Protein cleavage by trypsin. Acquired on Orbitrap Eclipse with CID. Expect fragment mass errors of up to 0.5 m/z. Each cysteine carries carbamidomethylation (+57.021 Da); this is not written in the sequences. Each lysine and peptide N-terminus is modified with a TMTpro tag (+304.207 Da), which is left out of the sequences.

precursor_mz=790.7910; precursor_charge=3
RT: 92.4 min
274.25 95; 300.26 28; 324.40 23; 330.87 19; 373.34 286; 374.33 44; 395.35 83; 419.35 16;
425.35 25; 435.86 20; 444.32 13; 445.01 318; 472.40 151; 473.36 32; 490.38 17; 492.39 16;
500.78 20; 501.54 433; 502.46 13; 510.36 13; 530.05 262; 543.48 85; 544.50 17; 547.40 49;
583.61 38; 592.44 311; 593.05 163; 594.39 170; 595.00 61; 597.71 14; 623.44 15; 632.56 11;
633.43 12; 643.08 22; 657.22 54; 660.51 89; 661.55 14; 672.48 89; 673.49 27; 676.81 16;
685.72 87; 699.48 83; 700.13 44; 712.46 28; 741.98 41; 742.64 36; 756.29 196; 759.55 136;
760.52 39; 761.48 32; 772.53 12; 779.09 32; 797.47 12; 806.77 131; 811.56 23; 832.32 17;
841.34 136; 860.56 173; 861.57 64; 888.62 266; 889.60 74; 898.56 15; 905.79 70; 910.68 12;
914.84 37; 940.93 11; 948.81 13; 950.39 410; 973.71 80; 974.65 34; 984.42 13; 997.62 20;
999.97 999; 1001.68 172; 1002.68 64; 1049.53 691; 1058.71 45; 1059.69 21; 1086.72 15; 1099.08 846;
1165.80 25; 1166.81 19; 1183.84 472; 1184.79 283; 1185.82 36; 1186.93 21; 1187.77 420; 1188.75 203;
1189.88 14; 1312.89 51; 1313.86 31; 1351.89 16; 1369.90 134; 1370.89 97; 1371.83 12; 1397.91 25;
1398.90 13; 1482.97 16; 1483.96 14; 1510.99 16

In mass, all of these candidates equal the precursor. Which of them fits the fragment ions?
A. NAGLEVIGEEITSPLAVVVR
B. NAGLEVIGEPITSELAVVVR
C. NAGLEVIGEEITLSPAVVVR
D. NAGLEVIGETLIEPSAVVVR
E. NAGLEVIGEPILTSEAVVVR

E
How many b and y ions does each candidate match? 21 for A, 24 for B, 21 for C, 21 for D and 28 for E.

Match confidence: 0.99
Fragment matches: y2 = 274.25, y3 = 373.34, y3 isotope = 374.33, b5²⁺ = 395.35, b6²⁺ = 445.01, y4 = 472.40, b7²⁺ = 501.54, b8²⁺ = 530.05, y5 = 543.48, y5 isotope = 544.50, b3 = 547.40, y11-H2O²⁺ = 583.61, y11²⁺ = 592.44, b9²⁺ = 594.39, b10²⁺ = 643.08, y12²⁺ = 657.22, b4 = 660.51, b4 isotope = 661.55, y6 = 672.48, y6 isotope = 673.49, y13²⁺ = 685.72, b11²⁺ = 699.48, y14²⁺ = 741.98, b12²⁺ = 756.29, y7 = 759.55, y7 isotope = 760.52, b13²⁺ = 806.77, b14-H2O²⁺ = 841.34, y8 = 860.56, y8 isotope = 861.57, b6 = 888.62, b6 isotope = 889.60, b15-H2O²⁺ = 905.79, b15²⁺ = 914.84, b16²⁺ = 950.39, y9 = 973.71, y9 isotope = 974.65, b17²⁺ = 999.97, b7 = 1001.68, b7 isotope = 1002.68, b18²⁺ = 1049.53, b8 = 1058.71, b8 isotope = 1059.69, y10 = 1086.72, b19²⁺ = 1099.08, y11-H2O = 1165.80, y11-H2O isotope = 1166.81, y11 = 1183.84, y11 isotope = 1184.79, b9 = 1187.77, b9 isotope = 1188.75, y12 = 1312.89, y12 isotope = 1313.86, y13 = 1369.90, y13 isotope = 1370.89, b11 = 1397.91, b11 isotope = 1398.90, y14 = 1482.97, y14 isotope = 1483.96, b12 = 1510.99